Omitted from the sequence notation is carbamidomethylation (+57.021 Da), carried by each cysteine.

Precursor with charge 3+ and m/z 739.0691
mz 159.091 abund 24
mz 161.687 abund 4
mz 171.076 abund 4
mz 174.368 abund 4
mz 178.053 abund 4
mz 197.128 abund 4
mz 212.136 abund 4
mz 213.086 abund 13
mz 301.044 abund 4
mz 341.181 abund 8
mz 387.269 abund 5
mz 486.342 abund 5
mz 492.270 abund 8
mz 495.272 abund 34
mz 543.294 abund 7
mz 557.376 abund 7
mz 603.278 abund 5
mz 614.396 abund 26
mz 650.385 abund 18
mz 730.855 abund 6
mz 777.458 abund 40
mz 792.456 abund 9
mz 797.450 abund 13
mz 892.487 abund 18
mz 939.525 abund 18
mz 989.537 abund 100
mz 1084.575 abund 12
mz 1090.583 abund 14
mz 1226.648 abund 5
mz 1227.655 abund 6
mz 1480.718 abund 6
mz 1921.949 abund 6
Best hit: AAPDKPVIFWTPDYGAVIVR (high)
Mods: none
Molecular formula: C106H159N25O27
Calculated mass: 2214.1837 Da
Precursor error: +0.8 ppm
Explained intensity: 83%
Bonds covered: 10 of 19
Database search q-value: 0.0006
Taxon: Mycolicibacterium smegmatis
Neutral mass: 2214.185 Da
Specificity: one end was not made by the enzyme
Order not fixed by the main ion series: A1-I8, I18-R20
Fragment annotation: y9 at 989.54, y7 at 777.46, y9(2+) at 495.27, y6 at 614.40, Imm-W at 159.09, int(PDKPVI) at 650.39, b9 at 939.53, y8 at 892.49, y10 at 1090.58, int(PD) at 213.09, b8 at 792.46, int(PDK) at 341.18, y5 at 557.38, b11 iso1 at 1227.66, int(PDYGAV) at 603.28, y3 at 387.27, b11 at 1226.65, y4 at 486.34, int(PV) at 197.13, a3 at 212.14

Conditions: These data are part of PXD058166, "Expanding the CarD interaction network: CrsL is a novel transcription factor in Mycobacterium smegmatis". Source species: Mycolicibacterium smegmatis. Sample conditions: material: cells; genotype: wild type (untagged); time: stationary phase (24 h); medium: Middlebrook 7H9 with 0.2% glycerol and 0.05% Tween 80; extract: anti-FLAG immunoprecipitation eluate. Digested with trypsin. Measured on Orbitrap Fusion Lumos (HCD).